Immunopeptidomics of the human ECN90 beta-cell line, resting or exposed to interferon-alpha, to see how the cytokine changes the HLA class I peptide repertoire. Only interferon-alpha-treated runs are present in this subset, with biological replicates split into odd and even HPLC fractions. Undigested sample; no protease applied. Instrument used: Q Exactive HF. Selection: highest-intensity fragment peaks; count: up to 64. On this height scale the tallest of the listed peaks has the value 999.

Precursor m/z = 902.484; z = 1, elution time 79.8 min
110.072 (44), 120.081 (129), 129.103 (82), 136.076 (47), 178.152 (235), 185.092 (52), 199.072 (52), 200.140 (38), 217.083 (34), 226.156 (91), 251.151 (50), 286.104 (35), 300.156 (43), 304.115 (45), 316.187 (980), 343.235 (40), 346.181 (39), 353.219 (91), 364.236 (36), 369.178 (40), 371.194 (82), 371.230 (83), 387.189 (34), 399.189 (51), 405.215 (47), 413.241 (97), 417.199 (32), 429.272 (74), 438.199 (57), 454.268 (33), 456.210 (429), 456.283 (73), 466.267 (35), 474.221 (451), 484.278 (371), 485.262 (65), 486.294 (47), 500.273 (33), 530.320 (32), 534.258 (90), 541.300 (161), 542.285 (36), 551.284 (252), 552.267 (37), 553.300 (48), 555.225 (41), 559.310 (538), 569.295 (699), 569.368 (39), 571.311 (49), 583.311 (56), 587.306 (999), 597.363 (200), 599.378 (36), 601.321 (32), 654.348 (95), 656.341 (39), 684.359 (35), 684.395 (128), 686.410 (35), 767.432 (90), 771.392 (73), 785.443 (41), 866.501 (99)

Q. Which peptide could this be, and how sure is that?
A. SESLGIPSL
Match confidence: 0.99

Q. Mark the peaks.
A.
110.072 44 unknown
120.081 129 unknown
129.103 82 unknown
136.076 47 unknown
178.152 235 unknown
185.092 52 internal PS
199.072 52 unknown
200.140 38 unknown
217.083 34 b2
226.156 91 unknown
251.151 50 unknown
286.104 35 unknown
300.156 43 unknown
304.115 45 b3
316.187 980 y3
343.235 40 unknown
346.181 39 unknown
353.219 91 unknown
364.236 36 unknown
369.178 40 unknown
371.194 82 unknown
371.230 83 internal SLGI
387.189 34 internal ESLG
399.189 51 b4-H2O
405.215 47 unknown
413.241 97 unknown
417.199 32 b4
429.272 74 y4
438.199 57 unknown
454.268 33 unknown
456.210 429 b5-H2O
456.283 73 unknown
466.267 35 unknown
474.221 451 b5
484.278 371 unknown
485.262 65 unknown
486.294 47 y5
500.273 33 unknown
530.320 32 unknown
534.258 90 unknown
541.300 161 unknown
542.285 36 unknown
551.284 252 unknown
552.267 37 unknown
553.300 48 unknown
555.225 41 unknown
559.310 538 a6
569.295 699 b6-H2O
569.368 39 unknown
571.311 49 unknown
583.311 56 unknown
587.306 999 b6
597.363 200 unknown
599.378 36 y6
601.321 32 unknown
654.348 95 unknown
656.341 39 unknown
684.359 35 b7
684.395 128 unknown
686.410 35 y7
767.432 90 unknown
771.392 73 b8
785.443 41 unknown
866.501 99 unknown

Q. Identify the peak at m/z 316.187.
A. It is y3 at m/z 316.187: the last 3 residues (PSL), charge 1+.

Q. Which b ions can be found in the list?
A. b2, b3, b4, b5, b6, b7 and b8.

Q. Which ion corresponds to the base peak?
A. The peak at m/z 587.306 comes from b6, that is, the first 6 residues (SESLGI), charge 1+.